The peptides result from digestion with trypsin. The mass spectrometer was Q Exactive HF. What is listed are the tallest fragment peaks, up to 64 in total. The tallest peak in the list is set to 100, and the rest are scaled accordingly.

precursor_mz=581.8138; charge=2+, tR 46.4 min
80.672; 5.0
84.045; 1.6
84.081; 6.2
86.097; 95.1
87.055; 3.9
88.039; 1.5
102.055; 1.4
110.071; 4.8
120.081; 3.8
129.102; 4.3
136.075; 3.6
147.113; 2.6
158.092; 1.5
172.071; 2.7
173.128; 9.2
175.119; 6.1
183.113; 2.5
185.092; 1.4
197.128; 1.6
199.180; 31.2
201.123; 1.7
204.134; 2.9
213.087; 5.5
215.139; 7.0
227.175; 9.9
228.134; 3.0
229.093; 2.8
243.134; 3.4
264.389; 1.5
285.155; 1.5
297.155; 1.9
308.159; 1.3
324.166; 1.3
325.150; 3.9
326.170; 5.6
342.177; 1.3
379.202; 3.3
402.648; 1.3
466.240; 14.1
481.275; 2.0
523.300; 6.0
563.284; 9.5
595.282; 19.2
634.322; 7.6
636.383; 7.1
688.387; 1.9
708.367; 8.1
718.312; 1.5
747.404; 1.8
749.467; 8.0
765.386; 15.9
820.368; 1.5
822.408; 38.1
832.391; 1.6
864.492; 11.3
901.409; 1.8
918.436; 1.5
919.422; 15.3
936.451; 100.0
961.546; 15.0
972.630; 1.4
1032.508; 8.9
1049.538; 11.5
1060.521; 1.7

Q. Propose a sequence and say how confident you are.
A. ILNGGIESGFR (very high)

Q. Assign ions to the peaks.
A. 936.451 y9, 86.097 L/I immonium, 822.408 y8, 199.180 a2, 595.282 y5, 765.386 y7, 919.422 y9-NH3, 466.240 y4, 1049.538 y10, 227.175 b2, 1032.508 y10-NH3, 708.367 y6, 175.119 y1, 87.055 N immonium, 120.081 F immonium, 228.134 int(LN), 229.093 int(NGG), 172.071 int(NG), 84.045 E-H2O immonium, 158.092 y1-NH3, 918.436 y9-H2O, 285.155 int(LNG), 102.055 E immonium, 342.177 int(LNGG)
Likely co-fragmented peptide: EITALAPSTMK, charge 2, m/z 581.31; its peaks: 147.113 y1, 243.134 b2, 379.202 y3, 563.284 y5, 634.322 y6, 747.404 y7